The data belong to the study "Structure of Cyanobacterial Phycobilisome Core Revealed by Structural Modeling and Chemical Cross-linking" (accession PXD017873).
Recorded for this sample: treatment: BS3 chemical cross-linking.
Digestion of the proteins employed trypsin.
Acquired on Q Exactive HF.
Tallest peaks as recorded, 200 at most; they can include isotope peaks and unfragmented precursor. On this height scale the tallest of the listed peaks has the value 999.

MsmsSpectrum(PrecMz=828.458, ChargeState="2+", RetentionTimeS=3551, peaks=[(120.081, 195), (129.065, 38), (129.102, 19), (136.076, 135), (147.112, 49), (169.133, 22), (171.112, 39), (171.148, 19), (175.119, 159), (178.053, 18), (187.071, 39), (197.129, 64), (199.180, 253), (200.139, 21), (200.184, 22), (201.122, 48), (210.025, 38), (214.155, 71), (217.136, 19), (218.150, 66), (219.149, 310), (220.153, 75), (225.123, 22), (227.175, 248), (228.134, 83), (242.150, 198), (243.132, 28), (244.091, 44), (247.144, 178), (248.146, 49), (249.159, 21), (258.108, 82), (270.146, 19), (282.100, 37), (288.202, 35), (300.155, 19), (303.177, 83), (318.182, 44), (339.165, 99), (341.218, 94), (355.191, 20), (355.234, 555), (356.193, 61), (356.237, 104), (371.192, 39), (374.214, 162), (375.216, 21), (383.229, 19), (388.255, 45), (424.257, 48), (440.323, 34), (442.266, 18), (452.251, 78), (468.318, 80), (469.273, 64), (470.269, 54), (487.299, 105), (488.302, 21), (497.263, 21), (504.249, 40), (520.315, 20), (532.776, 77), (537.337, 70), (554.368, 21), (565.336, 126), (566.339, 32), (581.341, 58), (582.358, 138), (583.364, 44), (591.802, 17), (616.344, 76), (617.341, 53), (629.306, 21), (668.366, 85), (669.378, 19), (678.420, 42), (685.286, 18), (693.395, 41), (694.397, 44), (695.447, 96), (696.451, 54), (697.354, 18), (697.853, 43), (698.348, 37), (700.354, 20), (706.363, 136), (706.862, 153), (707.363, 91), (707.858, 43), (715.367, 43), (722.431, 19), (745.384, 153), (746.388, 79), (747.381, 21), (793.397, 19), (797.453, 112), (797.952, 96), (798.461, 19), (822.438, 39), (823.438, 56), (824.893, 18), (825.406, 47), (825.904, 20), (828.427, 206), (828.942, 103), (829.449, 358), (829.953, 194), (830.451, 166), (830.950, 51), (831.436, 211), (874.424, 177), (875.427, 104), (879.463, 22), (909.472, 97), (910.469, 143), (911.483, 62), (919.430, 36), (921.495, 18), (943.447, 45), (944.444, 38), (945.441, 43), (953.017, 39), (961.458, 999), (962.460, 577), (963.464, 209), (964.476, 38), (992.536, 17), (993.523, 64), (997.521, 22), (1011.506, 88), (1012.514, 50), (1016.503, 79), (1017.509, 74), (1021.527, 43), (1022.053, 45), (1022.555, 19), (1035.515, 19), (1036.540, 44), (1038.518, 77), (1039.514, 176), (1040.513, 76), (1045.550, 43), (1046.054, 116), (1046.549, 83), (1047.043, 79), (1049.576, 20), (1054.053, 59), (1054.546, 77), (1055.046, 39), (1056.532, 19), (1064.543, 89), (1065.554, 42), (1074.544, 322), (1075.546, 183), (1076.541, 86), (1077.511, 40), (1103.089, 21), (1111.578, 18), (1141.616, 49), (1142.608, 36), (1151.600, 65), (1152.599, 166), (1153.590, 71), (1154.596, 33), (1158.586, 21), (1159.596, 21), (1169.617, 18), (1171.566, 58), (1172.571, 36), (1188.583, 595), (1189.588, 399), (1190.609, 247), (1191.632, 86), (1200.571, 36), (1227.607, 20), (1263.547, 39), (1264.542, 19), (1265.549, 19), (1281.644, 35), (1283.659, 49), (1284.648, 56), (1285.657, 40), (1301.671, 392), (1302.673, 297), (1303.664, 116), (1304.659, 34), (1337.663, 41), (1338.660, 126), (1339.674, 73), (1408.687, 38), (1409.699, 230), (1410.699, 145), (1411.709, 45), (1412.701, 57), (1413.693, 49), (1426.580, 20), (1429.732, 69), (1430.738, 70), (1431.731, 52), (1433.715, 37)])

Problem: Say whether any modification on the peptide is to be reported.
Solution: None.

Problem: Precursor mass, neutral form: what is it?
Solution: Evaluating 2 × (m/z − 1.00728) gives 1654.901 Da.

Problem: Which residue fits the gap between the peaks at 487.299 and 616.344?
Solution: Difference 129.045, in line with glutamate (E) (residue mass 129.043).

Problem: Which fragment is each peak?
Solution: y1 +R at 175.119, y2 +Q at 303.177, y3 +A at 374.214, y4 +L at 487.299, y5 +E at 616.344, y6 +E at 745.384, y7 +E at 874.424, y8 +S at 961.458, y9 +I at 1074.544, y10 +N at 1188.583, y11 +L at 1301.671, y12 +Q at 1429.732, y12++ at 715.367, b2 +LL at 227.175, b3 +Q at 355.234, b4 +L at 468.318, b5 +N at 582.358, b6 +I at 695.447, b10 at 1169.617, y4-NH3 at 470.269, y8-H2O at 943.447, y9-H2O at 1056.532, y10-NH3 at 1171.566, y11-H2O at 1283.659, y11-NH3 at 1284.648, y12-NH3 at 1412.701, y12-H2O++ at 706.363, y12-NH3++ at 706.862, b5-NH3 at 565.336, b6-NH3 at 678.420, b10-H2O at 1151.600, a2 at 199.180, a4 at 440.323, a5 at 554.368, a10 at 1141.616, int. LN-CO at 200.139, int. IS at 201.122, int. LQ-CO at 214.155, int. EL-H2O at 225.123, int. LN at 228.134, int. LQ at 242.150, int. EL at 243.132, int. LNI at 341.218, int. QLN at 356.193, int. LQLN at 469.273, a2 13C at 200.184, b3 13C at 356.237, y3 13C at 375.216, y4 13C at 488.302, b5-NH3 13C at 566.339, b5 13C at 583.364, y5 13C at 617.341, b6 13C at 696.451, y12-NH3++ 13C at 707.363, y6 13C at 746.388, y7 13C at 875.427, y8-H2O 13C at 944.444, y8-H2O 13C2 at 945.441, y8 13C at 962.460, y8 13C2 at 963.464, y9 13C at 1075.546, y9 13C2 at 1076.541, y10-NH3 13C at 1172.571, y10 13C at 1189.588, y11-NH3 13C at 1285.657, y11 13C at 1302.673, y12-NH3 13C at 1413.693, y12 13C at 1430.738, y12 13C2 at 1431.731

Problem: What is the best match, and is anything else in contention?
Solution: LLQLNISEEELAQR (fairly high)

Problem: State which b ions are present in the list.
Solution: b2, b3, b4, b5, b6 and b10.